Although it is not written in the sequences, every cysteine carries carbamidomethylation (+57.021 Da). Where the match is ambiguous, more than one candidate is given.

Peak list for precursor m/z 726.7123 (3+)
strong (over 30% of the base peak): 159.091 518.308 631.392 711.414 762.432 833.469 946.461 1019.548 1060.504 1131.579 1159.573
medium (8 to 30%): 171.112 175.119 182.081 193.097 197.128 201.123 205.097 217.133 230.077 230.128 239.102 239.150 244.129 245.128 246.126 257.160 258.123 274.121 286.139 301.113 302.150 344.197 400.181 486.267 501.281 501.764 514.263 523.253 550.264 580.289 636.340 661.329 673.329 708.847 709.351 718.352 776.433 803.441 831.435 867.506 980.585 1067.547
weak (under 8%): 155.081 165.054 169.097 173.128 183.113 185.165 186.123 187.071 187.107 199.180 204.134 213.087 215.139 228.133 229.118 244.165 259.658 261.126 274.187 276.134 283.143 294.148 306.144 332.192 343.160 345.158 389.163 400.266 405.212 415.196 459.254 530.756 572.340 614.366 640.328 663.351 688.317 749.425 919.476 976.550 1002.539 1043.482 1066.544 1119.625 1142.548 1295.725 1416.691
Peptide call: VREEFGLDNVWAMLPFVR
Match confidence: confident, 99%
Modified residues: none | Molecular formula: C101H152N26O26S | Error: +2.7 ppm | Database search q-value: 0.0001 | Source protein: Phosphoenolpyruvate synthase (SAMN05660923_02784, A0A1H3DXW4) | Organism: Tepidimicrobium xylanilyticum
Peak assignments: imm. W 159.091, GL internal 171.112, y1 175.119, LD-28 internal 201.123, FG internal 205.097, PF-28 internal 217.133, LD internal 229.118, DN internal 230.077, WA-28 internal 230.128, b2-17 239.150, PF internal 245.128, y2-17 257.160, WA internal 258.123, y4^2 259.658, y2 274.187, GLD internal 286.139, LDN internal 343.160, PFV internal 344.197, WAM internal 389.163, GLDN internal 400.181, REE internal 415.196, a4 486.267, y4-17 501.281, y8-17^2 501.764, b4 514.263, y4 518.308, b9^2 530.756, b10^2 580.289, y5-17 614.366, y5 631.392, b5 661.329, b11^2 673.329, b12^2 708.847, b12^2+i 709.351, b6 718.352, y6 762.432, a7 803.441, b7 831.435, y7 833.469, b8 946.461, y8 1019.548, b9-17 1043.482, b9 1060.504, a10 1131.579, b10-17 1142.548, b10 1159.573, b12 1416.691

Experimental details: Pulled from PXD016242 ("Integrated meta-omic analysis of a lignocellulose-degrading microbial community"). Recorded for this sample: organism: SEM1b microbial consortium (Ruminiclostridium thermocellum, Coprothermobacter proteolyticus, Methanothermobacter thermautotrophicus and others); material: cells from culture; medium: spruce cellulose medium; time: 18 h. Proteins were digested with trypsin. Acquisition: HCD on Q Exactive.